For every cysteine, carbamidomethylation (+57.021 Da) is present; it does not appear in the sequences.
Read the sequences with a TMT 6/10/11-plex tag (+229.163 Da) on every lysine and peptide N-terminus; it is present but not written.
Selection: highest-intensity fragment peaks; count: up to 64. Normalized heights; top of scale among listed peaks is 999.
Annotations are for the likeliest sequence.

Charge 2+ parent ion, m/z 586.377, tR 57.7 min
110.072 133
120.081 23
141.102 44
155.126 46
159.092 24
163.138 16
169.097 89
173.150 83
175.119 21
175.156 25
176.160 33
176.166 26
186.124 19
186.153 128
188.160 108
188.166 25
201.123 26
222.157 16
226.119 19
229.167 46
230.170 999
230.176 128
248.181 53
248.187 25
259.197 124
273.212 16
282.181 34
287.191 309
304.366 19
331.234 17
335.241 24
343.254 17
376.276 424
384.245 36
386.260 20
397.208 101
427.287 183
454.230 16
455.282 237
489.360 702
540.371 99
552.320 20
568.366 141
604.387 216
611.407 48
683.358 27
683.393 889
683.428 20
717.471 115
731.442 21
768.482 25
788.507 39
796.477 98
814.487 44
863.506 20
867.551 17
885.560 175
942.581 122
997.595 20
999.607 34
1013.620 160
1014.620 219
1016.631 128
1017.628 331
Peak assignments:
ion	m/z
int. PA-CO	141.102
int. PA	169.097
cleaved tag	230.170
a1	259.197
int. PAL	282.181
b1	287.191
y1	376.276
b2	384.245
int. PALD	397.208
a3	427.287
b3	455.282
y2	489.360
a4	540.371
b4	568.366
y3	604.387
b5	683.393
y4	717.471
a6	768.482
y5	788.507
b6	796.477
y6-H2O	867.551
y6	885.560
Suggested sequence: GPALDIK
Est. probability: 99%
Modifications: only the fixed ones
Formula: C48[13C]8H96N10[15N]2O14
Bonds covered: 6 of 6
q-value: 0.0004
From protein: Neuroblast differentiation-associated protein AHNAK (AHNAK, Q09666)
Taxon: Homo sapiens

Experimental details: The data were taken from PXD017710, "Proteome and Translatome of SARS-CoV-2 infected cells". The sample originates from Homo sapiens. Sample details: run type: fraction series; material: cells; fraction: 5. Digestion protease: trypsin. MS2 spectra: HCD, acquired on Q Exactive HF.